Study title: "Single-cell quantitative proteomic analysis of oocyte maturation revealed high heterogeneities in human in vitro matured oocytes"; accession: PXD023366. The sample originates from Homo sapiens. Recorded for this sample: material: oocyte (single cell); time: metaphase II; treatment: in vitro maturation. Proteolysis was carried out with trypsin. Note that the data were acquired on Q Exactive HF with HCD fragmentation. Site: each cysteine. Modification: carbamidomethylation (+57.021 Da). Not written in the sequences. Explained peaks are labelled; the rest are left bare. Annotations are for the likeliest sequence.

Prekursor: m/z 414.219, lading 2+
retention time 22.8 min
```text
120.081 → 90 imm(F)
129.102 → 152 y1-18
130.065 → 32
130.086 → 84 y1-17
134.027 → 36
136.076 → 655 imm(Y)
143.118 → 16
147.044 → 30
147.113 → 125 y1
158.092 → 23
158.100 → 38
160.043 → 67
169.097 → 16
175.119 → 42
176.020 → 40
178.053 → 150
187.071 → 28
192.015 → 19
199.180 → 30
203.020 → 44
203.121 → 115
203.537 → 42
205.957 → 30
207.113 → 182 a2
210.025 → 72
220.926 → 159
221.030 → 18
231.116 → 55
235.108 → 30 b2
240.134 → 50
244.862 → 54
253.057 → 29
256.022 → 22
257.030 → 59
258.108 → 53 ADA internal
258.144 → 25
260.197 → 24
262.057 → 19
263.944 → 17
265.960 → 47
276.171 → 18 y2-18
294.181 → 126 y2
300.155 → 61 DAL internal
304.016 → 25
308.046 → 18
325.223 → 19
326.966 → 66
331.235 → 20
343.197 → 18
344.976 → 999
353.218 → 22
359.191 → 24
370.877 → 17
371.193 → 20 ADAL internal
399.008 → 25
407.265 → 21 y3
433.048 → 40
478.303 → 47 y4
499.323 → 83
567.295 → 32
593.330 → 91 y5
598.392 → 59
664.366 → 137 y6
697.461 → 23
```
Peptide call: YADALFK
Conf.: 99%
Elemental formula: C40H58N8O11; Monoisotopic mass: 826.4225 Da; Explained intensity: 39%; Source protein: DEP domain-containing protein 7 (DEPDC7, Q96QD5); Protein positions: 156-162; Protein's organism: Homo sapiens; Precursor neutral mass: 826.423 Da; Stretches of unproven order: none
Further peaks fit a co-eluting peptide: MVVPAALK (2+, m/z 414.75): 231.116 [b2], 260.197 [y2], 331.235 [y3], 499.323 [y5], 598.392 [y6], 697.461 [y7]